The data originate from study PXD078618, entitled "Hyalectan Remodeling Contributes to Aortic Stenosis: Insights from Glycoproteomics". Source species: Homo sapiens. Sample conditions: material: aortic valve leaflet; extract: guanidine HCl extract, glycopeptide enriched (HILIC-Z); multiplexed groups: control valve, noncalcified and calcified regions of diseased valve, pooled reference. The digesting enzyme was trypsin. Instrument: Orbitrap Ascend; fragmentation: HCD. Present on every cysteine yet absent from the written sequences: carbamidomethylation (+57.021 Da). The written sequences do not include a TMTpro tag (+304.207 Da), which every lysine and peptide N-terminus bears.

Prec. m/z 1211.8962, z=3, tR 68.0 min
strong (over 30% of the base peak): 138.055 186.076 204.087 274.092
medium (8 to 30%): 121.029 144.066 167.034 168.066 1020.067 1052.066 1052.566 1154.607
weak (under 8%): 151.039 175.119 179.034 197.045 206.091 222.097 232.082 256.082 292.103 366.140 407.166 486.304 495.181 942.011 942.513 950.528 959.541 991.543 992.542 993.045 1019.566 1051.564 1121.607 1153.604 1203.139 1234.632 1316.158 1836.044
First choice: no peptide assigned
Observed mass: 3632.667 Da